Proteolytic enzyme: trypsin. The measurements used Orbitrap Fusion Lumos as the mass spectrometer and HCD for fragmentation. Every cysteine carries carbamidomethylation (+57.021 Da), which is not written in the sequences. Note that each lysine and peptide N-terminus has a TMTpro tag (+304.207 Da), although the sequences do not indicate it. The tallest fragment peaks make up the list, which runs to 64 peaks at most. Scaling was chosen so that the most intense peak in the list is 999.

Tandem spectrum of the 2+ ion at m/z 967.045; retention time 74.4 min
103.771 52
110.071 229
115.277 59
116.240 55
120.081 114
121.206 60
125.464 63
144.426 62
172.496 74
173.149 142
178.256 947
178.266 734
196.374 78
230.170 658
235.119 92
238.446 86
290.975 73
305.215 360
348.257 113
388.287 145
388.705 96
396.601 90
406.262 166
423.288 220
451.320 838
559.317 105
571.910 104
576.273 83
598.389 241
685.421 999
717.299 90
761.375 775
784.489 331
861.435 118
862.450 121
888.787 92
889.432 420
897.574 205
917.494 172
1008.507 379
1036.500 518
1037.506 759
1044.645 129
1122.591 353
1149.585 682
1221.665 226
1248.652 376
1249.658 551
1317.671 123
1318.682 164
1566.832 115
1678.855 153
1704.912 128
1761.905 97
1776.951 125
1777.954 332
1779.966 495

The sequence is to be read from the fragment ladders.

Precursor record: m/z 967.045 | charge 2+ | neutral mass 1932.075 Da.

y series (read from the C-terminus; start 19.018, water plus a proton):
y1 451.320: +432.302 = K(+304.21)
y2 598.389: +147.069 = F
y3 685.421: +87.032 = S
y4 784.489: +99.068 = V
y5 897.574: +113.085 = L/I
y6 1044.645: +147.071 = F
How far from the last y ion to MH+? 888.44 = a stretch of undetermined residues

b series from the N-terminal end, starting value H+ (1.007):
b1 406.262: +405.255 = T with the terminal +304.21
b2 559.317: +153.055 = H(+15.99)
b4 761.375: +202.058 = a gap that fits A + M, or D + S (order open)
b5 889.432: +128.057 = Q
b6 1036.500: +147.068 = F
b7 1149.585: +113.085 = L/I
b8 1248.652: +99.067 = V
From the end of the b ladder to the whole peptide (MH+, less water): 666.42 = a stretch of undetermined residues

Partial sequence: TH[Oxidation]<202.058>QFLVSFK. Any L could be I.

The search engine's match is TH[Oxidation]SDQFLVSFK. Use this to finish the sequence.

202.058: SD, 202.059 by calculation
The peptide's calculated mass is 1932.060 Da.

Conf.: 90%
Peak identities: 110.071: imm H, 120.081: imm F, 305.215: whole tag, 406.262: b1, 451.320: y1, 559.317: b2, 598.389: y2, 685.421: y3, 761.375: b4, 784.489: y4, 861.435: a5, 889.432: b5, 897.574: y5, 1008.507: a6, 1036.500: b6, 1044.645: y6, 1149.585: b7, 1248.652: b8, 1249.658: b8 iso1, 1317.671: b9-H2O, 1318.682: b9-H2O iso1